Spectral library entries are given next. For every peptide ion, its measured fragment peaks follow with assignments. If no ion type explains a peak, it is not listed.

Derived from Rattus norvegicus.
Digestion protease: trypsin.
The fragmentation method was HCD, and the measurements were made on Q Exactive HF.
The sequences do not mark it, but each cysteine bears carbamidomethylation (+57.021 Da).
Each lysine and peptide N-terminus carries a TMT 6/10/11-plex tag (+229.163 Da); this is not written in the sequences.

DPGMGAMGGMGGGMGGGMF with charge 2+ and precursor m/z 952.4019
BEGIN PEAKS
104.053|93.3 (imm M)
120.081|11.0 (imm F)
161.075|11.6 (int(GM-28))
166.086|21.2 (y1)
172.072|16.8 (int(GGG))
189.069|17.6 (int(GM))
230.170|19.1 (whole tag)
246.091|22.1 (int(GMG))
297.127|25.6 (y2)
303.112|47.2 (int(GGMG))
345.197|100.0 (b1)
468.192|10.8 (y5)
499.272|14.6 (b3)
602.322|11.6 (a4)
630.313|37.6 (b4)
687.335|27.1 (b5)
730.378|16.5 (a6)
758.372|76.7 (b6)
770.296|7.2 (y9)
861.418|13.1 (a7)
889.411|68.3 (b7)
946.433|32.8 (b8)
1003.455|64.6 (b9)
1106.499|16.7 (a10)
1134.496|47.4 (b10)
1191.519|23.5 (b11)
1248.538|20.8 (b12)
1305.562|39.8 (b13)
1408.606|10.5 (a14)
1436.603|15.1 (b14)
END PEAKS
ID confidence: very high

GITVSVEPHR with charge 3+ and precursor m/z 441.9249
BEGIN PEAKS
102.055|19.5 (imm E)
110.072|42.4 (imm H)
112.087|4.5 (imm R-17)
158.092|6.2 (y1-17)
159.113|25.6 (int(VS-28))
169.097|4.4 (int(VS-18))
173.129|5.8 (int(TV-28))
175.119|47.0 (y1)
187.108|13.1 (int(VS))
201.124|4.3 (int(TV))
205.120|15.0 (y3^2+)
229.119|3.2 (int(VE))
230.171|24.6 (whole tag)
235.119|15.3 (int(PH))
260.635|9.7 (y4-18^2+)
287.192|5.6 (b1)
295.152|3.5 (y2-17)
312.178|7.8 (y2)
372.280|8.0 (a2)
392.204|10.3 (y3-17)
400.276|33.0 (b2)
409.231|100.0 (y3)
473.333|8.8 (a3)
483.314|26.5 (b3-18)
501.324|78.1 (b3)
520.264|11.9 (y4-18)
538.275|35.5 (y4)
572.397|6.3 (a4)
600.394|31.1 (b4)
637.343|20.2 (y5)
669.416|32.9 (b5-18)
687.424|36.8 (b5)
706.359|4.8 (y6-18)
707.354|3.3 (y6-17)
724.373|43.9 (y6)
768.482|3.8 (b6-18)
786.488|4.1 (b6)
END PEAKS
ID confidence: very high